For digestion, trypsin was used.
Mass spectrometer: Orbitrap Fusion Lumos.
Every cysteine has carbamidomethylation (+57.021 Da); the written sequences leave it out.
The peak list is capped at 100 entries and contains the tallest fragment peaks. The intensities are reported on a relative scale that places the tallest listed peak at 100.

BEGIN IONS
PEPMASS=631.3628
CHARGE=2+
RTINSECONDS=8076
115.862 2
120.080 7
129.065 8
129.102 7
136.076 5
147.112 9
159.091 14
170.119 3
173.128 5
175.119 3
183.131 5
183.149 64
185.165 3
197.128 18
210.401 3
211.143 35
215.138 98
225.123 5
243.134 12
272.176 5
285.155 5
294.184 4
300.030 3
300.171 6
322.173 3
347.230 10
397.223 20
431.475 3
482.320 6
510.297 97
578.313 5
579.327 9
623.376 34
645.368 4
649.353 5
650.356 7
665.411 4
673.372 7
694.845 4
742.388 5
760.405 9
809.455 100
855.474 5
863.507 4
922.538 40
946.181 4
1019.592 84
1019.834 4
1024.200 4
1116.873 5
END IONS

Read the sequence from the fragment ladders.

For precursor m/z 631.3628 and charge 2+: neutral mass 1260.711 Da.

y ions: C-terminus first, starting mass water plus a proton (19.018):
y1 147.112: +128.094 = K
y3 347.230: +200.118 = a gap (could be L/I + S, or T + V, in either order)
y4 510.297: +163.067 = Y
y5 623.376: +113.079 = L/I
y6 809.455: +186.079 = W
y7 922.538: +113.083 = L/I
y8 1019.592: +97.054 = P
What is left from the last y ion to MH+: 242.13 = a gap (could be E + L/I, or K + N, in either order)

Putting the steps together: <gap 242.13>PLWLY<gap 200.118>K. This is not a full sequence. Each L may be isoleucine.

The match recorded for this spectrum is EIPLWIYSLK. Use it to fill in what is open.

242.13 = EI (calculated 242.127)
200.118 = SL (calculated 200.116)
The whole peptide comes to 1260.712 Da, against 1260.711 measured.

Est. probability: 99%
Fragment annotation:
  809.455 y_6
  215.138 a_2
  510.297 y_4
  1019.592 y_8
  183.149 internal IP-CO
  922.538 y_7
  211.143 internal IP
  623.376 y_5
  397.223 internal PLW
  159.091 W immonium
  243.134 b_2
  347.230 y_3
  147.112 y_1
  760.405 internal PLWIYS
  129.102 y_1-H2O
  673.372 internal PLWIY
  300.171 internal LW
  225.123 b_2-H2O
  136.076 Y immonium
  272.176 internal LW-CO
  322.173 b_3-H2O